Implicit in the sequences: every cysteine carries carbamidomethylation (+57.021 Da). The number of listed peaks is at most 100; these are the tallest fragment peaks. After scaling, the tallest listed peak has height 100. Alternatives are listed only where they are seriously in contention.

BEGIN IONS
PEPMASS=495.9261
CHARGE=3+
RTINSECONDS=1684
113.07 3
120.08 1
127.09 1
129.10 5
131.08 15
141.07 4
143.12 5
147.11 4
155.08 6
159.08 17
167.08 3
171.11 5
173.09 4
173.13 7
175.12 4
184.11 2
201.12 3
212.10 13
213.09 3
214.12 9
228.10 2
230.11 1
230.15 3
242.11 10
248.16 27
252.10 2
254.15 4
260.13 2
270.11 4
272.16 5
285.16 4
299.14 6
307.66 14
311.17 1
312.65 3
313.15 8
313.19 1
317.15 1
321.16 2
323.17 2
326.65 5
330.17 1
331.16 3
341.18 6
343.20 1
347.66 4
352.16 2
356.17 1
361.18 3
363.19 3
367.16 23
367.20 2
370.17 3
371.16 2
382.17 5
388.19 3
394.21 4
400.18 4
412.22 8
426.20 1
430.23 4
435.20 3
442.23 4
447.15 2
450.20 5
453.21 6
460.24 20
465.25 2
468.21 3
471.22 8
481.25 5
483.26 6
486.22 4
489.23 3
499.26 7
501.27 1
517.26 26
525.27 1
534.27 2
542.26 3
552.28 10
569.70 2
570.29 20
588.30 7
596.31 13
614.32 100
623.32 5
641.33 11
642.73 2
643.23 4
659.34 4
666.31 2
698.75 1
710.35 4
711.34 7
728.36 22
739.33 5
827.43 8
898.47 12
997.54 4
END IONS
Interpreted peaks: [(614.32, "y6"), (248.16, "y2"), (517.26, "y5"), (367.16, "PGPD internal"), (728.36, "y7"), (460.24, "y4"), (570.29, "b7-H2O"), (159.08, "b2"), (131.08, "a2"), (307.66, "y6++"), (596.31, "y6-H2O"), (212.10, "b3-H2O"), (898.47, "y9"), (641.33, "b8-H2O"), (242.11, "SAT-H2O internal"), (214.12, "VN internal"), (471.22, "b6-H2O"), (827.43, "y8"), (588.30, "b7"), (499.26, "y5-H2O"), (711.34, "y7-NH3"), (173.13, "TV-CO internal"), (155.08, "PG internal"), (299.14, "b4-H2O"), (171.11, "VA internal"), (143.12, "VA-CO internal"), (272.16, "ATV internal"), (129.10, "y1-H2O"), (173.09, "y3-H2O++"), (442.23, "y4-H2O"), (270.11, "GPD internal"), (141.07, "b2-H2O"), (254.15, "ATV-H2O internal"), (997.54, "y10"), (147.11, "y1"), (710.35, "y7-H2O"), (659.34, "b8"), (285.16, "AVN internal"), (230.15, "y2-H2O"), (388.19, "b5"), (489.23, "b6"), (213.09, "PD internal"), (201.12, "TV internal"), (331.16, "ASAT internal"), (468.21, "PGPDT internal"), (370.17, "b5-H2O"), (363.19, "y3"), (371.16, "GPDT internal"), (260.13, "SAT internal"), (127.09, "PG-CO internal"), (230.11, "b3"), (343.20, "ATVA internal"), (356.17, "y7-NH3++"), (311.17, "VNP internal"), (317.15, "b4")]
Leading candidate: ASASATVAVNPGPDTK
Est. probability: 0.99
Mods: none
Elemental formula: C62H104N18O24
Calculated monoisotopic mass: 1484.7471 Da
Matched intensity: 77%
Species: Homo sapiens
Stretches of unproven order: A1-S2

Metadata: The specimen is from Homo sapiens. Enzyme used for proteolysis: trypsin. These are HCD spectra.